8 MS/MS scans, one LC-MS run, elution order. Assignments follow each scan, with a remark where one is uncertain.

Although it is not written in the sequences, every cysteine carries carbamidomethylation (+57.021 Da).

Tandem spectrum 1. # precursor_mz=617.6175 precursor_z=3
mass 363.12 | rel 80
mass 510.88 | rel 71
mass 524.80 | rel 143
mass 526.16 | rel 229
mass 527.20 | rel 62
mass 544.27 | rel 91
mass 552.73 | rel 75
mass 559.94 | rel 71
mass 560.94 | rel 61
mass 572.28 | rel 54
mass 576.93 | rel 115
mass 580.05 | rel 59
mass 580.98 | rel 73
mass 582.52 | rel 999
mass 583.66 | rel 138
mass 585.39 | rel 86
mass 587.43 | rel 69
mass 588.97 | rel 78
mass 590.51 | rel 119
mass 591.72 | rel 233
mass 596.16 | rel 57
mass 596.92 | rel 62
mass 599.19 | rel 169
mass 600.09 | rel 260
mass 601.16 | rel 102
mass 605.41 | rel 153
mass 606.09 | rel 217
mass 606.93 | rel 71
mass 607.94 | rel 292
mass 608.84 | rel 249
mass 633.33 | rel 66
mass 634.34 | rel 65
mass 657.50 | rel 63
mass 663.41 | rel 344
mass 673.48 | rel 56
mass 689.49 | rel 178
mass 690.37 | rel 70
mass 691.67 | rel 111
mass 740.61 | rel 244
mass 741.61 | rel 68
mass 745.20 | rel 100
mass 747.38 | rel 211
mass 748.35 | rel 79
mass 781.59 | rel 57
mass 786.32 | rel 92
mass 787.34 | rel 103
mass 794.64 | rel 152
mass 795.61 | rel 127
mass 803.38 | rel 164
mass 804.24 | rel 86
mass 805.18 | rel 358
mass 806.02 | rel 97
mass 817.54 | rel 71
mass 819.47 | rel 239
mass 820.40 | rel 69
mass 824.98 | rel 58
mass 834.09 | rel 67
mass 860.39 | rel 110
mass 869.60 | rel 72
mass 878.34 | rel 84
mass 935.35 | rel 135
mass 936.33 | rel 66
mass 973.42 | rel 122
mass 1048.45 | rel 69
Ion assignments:
363.12,y3 +TSR
526.16,y4 +Y
803.38,y6 +NY
973.42,y8 +GL
552.73,y9(2+) +M
834.09,y14(2+)
869.60,y15(2+) +A
878.34,b8
935.35,b9 +G
1048.45,b10 +L
524.80,b10(2+)
663.41,b12(2+) +NY
786.32,y6-NH3 or b14-H2O(2+)
860.39,b8-H2O or y15-H2O(2+)
527.20,y4 iso1
804.24,y6 iso1
936.33,b9 iso1
Leading candidate: LASSCDIMGLNYYTSR - high, 99%
Mods: only the fixed ones; Molecular formula: C78H123N21O27S2; Precursor mass error: -1.7 ppm

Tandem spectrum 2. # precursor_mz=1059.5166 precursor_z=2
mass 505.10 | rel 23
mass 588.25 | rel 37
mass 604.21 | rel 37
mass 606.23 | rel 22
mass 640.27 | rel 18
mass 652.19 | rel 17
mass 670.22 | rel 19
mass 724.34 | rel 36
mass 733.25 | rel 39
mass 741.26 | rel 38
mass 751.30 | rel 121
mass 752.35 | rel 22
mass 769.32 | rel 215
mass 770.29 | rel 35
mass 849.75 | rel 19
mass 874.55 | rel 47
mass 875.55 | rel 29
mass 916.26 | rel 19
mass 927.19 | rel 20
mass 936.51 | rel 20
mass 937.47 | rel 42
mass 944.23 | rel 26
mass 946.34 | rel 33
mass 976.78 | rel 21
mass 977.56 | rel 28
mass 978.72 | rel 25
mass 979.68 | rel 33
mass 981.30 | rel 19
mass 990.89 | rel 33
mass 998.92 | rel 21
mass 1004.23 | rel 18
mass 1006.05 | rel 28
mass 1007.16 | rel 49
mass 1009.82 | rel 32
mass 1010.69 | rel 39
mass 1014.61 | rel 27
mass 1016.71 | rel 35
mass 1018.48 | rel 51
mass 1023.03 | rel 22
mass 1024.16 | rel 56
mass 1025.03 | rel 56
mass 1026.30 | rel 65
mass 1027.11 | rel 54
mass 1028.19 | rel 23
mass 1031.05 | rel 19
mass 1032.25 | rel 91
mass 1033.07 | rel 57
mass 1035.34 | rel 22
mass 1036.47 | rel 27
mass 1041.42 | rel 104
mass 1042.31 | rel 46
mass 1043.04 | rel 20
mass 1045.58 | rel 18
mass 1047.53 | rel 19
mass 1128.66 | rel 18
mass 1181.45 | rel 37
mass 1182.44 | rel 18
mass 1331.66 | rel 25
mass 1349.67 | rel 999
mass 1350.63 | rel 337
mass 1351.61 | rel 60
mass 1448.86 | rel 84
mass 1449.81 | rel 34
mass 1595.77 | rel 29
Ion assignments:
1349.67,y13
1448.86,y14 +V
1595.77,y15 +F
670.22,b5
769.32,b6 +V
1181.45,b10
1331.66,y13-H2O
505.10,b4-H2O
652.19,b5-H2O
751.30,b6-H2O
741.26,a6
752.35,b6-H2O iso1
770.29,b6 iso1
1182.44,b10 iso1
1350.63,y13 iso1
1449.81,y14 iso1
Leading candidate: YTEEFVPADEGAYTIVVSK - fairly high, 90%
Mods: none; Molecular formula: C97H144N20O33; Precursor mass error: -0.9 ppm

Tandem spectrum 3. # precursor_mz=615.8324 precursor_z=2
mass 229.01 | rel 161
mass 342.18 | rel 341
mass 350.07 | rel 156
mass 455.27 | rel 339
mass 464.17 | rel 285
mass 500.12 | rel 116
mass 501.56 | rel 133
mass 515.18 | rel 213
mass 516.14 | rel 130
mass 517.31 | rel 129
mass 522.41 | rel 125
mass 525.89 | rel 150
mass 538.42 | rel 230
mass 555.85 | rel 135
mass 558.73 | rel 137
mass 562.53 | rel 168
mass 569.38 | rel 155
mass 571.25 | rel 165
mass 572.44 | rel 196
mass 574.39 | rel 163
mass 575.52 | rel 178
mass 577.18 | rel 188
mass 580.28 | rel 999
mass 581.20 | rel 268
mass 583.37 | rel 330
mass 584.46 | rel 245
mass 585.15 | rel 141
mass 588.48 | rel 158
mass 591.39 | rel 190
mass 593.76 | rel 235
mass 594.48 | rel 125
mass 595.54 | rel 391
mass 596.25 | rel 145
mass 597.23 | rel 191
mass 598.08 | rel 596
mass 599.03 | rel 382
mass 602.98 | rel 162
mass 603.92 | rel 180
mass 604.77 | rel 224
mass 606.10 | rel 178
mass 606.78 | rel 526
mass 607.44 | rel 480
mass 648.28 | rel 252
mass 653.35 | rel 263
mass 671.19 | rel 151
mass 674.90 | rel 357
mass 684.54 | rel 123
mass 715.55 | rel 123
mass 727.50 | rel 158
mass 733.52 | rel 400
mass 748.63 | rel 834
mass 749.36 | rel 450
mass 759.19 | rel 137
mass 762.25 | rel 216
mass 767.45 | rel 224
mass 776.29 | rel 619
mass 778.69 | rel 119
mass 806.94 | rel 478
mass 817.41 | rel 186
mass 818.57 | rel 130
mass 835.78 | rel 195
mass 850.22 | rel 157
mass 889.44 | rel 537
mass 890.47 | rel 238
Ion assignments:
464.17,y4
577.18,y5 +L
648.28,y6 +A
776.29,y7 +Q
889.44,y8 +I
229.01,b2 +DL
342.18,b3 +L
455.27,b4 +I
583.37,b5 +Q
767.45,b7 +AL
606.78,precursor-H2O(2+)
890.47,y8 iso1
Leading candidate: DLLIQALDDSK - high, 99%
Mods: none; Molecular formula: C53H91N13O20; Precursor mass error: -0.1 ppm

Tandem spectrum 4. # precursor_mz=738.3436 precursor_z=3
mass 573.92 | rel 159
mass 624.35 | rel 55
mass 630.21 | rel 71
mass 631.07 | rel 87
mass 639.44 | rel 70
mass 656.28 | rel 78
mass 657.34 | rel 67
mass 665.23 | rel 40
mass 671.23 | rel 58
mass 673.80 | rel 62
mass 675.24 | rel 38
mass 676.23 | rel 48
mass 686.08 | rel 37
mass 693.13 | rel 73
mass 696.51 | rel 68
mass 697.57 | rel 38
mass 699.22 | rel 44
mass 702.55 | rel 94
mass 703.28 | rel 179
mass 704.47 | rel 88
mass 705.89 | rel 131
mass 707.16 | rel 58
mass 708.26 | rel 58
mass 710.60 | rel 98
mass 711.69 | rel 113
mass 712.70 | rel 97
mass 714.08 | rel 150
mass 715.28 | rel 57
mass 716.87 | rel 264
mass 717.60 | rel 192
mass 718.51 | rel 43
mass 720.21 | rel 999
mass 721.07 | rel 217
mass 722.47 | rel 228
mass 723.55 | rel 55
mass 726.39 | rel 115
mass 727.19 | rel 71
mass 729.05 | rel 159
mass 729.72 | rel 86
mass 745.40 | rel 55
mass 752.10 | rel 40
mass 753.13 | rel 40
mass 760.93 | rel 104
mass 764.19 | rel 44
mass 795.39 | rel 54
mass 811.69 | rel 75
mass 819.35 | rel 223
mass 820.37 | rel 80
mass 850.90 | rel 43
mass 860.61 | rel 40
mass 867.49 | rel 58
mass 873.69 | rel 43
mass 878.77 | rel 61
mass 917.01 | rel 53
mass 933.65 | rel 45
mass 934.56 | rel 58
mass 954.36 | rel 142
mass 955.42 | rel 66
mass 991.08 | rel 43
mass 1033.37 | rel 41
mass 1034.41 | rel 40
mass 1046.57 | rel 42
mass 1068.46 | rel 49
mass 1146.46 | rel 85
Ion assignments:
624.35,y6
867.49,y8 +NE
954.36,y9 +S
760.93,y14(2+)
1033.37,b9
1146.46,b10 +L
573.92,b10(2+)
955.42,y9 iso1
Leading candidate: ISEFDTPENLLSNEDGAFSK - fairly high, 90%
Mods: none; Molecular formula: C96H145N23O37; Precursor mass error: -3.7 ppm

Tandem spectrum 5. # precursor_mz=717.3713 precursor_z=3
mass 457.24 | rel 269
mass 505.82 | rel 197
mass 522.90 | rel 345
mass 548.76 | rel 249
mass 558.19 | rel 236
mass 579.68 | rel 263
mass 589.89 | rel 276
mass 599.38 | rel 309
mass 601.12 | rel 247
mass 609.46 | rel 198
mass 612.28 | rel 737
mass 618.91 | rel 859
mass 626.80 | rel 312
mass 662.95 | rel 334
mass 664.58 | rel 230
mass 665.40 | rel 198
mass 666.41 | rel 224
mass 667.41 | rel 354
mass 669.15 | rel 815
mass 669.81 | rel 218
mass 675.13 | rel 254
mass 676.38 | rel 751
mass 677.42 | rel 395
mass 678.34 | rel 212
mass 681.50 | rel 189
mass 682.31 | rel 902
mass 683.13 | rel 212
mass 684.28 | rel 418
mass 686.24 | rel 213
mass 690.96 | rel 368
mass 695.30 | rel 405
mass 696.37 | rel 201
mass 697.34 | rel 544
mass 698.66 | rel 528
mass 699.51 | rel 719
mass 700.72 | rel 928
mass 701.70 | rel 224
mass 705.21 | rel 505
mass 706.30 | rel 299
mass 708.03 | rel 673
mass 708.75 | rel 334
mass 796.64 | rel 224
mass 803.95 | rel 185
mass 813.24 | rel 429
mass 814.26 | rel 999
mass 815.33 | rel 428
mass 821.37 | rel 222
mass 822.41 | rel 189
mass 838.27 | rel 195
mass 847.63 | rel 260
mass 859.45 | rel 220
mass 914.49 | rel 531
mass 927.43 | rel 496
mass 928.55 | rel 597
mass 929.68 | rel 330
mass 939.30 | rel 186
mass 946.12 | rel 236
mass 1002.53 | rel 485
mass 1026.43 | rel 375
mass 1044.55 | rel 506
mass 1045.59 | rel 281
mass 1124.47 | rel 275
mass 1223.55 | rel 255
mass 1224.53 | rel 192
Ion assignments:
457.24,y3 +YFK
814.26,y6 +DNQ
927.43,y7 +L
1026.43,y8 +V
618.91,y10(2+) +PI
669.81,y11(2+) +T
684.28,b6
813.24,b7 +E
914.49,b8 +T
1124.47,b10 +PI
1223.55,b11 +V
612.28,b11(2+)
847.63,b15(2+)
1002.53,b17(2+) +YF
815.33,y6 iso1
1224.53,b11 iso1
Leading candidate: LQDLDVETPIVLDNQYFK - fairly high, 90%
Mods: none; Molecular formula: C98H152N22O32; Precursor mass error: -1.0 ppm

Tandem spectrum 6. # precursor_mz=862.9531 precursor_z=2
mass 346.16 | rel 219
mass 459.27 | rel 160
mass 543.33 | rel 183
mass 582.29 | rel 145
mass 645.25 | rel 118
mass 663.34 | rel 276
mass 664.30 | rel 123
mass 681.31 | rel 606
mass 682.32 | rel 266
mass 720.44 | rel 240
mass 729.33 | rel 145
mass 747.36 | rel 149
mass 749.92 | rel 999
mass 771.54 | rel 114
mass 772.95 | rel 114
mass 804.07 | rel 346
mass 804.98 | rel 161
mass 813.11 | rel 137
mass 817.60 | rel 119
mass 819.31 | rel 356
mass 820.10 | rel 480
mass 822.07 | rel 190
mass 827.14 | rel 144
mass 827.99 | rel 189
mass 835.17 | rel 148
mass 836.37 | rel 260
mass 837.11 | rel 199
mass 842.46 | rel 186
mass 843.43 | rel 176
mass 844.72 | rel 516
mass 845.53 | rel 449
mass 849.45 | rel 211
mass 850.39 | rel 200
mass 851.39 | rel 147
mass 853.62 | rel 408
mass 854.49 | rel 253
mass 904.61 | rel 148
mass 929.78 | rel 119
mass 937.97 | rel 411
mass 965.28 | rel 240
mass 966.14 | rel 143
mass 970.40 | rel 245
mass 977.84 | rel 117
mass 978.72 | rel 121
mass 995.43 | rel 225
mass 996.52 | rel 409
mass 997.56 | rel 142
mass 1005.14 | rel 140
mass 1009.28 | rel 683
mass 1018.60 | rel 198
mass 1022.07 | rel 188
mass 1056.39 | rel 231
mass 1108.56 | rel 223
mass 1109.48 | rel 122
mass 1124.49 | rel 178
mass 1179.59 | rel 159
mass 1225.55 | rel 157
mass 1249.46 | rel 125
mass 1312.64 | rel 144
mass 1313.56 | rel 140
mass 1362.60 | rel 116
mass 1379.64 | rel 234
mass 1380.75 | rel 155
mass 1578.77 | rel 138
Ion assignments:
346.16,y3 +AQK
459.27,y4 +L
720.44,y6 +NF
849.45,y7 +E
996.52,y8 +F
1124.49,y9 +Q
1225.55,y10 +T
1312.64,y11 +S
749.92,y12(2+) +W
729.33,b6
1379.64,b11
1578.77,b13 +AQ
1362.60,b11-NH3
853.62,precursor-H2O(2+)
997.56,y8 iso1
1313.56,y11 iso1
1380.75,b11 iso1
Leading candidate: LIWSTQFENFLAQK - high, 99%
Mods: none; Molecular formula: C82H121N19O22; Precursor mass error: -1.0 ppm

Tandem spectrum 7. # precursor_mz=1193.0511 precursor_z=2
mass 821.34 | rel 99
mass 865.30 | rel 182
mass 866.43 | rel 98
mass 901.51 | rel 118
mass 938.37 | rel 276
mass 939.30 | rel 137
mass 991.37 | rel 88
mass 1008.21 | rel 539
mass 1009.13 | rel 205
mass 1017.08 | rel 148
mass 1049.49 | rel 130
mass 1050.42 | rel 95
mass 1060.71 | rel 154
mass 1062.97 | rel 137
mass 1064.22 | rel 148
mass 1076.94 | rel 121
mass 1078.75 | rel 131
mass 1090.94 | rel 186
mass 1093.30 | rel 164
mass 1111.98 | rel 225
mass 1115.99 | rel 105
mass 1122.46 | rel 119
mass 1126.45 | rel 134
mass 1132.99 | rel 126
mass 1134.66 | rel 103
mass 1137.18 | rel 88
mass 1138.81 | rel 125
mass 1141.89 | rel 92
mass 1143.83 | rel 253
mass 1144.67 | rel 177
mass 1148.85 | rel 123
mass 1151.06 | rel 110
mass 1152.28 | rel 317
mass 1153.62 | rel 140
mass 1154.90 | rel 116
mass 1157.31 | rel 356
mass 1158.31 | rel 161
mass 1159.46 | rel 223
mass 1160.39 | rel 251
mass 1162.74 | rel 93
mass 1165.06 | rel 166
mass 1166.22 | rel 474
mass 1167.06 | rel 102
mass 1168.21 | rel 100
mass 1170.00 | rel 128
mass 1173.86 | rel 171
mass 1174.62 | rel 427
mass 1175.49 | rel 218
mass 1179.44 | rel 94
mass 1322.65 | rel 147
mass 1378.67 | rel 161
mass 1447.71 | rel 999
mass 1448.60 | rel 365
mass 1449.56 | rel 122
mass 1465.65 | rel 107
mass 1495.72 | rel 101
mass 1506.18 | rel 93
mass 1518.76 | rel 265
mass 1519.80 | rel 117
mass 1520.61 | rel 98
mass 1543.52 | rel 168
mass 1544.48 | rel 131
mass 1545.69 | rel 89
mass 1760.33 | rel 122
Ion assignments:
865.30,y9
1049.49,y11 +AL
1162.74,y12 +L
1447.71,y15 +PGM
1518.76,y16 +A
938.37,b8
866.43,y9 iso1
939.30,b8 iso1
1050.42,y11 iso1
1448.60,y15 iso1
1519.80,y16 iso1
Leading candidate: MDELACFAPGMLALGASGYGPEK - low, 60%

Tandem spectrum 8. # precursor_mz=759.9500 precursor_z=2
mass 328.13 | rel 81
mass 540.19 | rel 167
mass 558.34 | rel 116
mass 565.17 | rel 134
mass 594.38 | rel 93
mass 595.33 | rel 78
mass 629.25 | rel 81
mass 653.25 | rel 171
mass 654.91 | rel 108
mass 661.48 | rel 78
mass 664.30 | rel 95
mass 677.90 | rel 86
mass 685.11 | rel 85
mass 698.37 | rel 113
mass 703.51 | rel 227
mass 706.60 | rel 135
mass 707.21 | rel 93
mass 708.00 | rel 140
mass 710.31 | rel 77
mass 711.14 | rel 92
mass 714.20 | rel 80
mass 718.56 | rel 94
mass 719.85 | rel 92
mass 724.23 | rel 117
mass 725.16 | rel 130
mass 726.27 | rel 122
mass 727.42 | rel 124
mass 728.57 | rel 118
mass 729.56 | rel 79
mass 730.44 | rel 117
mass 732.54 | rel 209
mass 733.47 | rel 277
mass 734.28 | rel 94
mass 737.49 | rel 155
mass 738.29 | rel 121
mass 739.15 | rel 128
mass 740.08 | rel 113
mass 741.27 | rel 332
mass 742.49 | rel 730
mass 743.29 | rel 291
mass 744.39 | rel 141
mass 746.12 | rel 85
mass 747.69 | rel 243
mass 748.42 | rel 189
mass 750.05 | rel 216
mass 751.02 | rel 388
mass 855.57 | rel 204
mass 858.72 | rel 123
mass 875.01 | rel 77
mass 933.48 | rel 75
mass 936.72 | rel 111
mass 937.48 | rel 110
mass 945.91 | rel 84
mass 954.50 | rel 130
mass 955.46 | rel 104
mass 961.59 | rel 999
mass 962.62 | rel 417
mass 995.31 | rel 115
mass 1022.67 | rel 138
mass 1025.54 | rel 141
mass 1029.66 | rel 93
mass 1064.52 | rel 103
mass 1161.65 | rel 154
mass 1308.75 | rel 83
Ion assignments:
565.17,y5
664.30,y6 +V
961.59,y9 +PSL
1161.65,y11 +TV
1308.75,y12 +F
654.91,y12(2+)
703.51,y13(2+) +P
558.34,b5
742.49,b7 +PS
855.57,b8 +L
954.50,b9 +V
540.19,b5-H2O
751.02,precursor-H2O(2+)
743.29,b7 iso1
962.62,y9 iso1
Leading candidate: LPFTVPSLVFSALK - high, 99%
Mods: none; Molecular formula: C75H119N15O18; Precursor mass error: -0.2 ppm

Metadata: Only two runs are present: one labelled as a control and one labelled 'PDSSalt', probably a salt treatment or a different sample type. The peptides result from digestion with trypsin. Fragmentation = CID. MS2 resolution: low (0.5 m/z tolerance).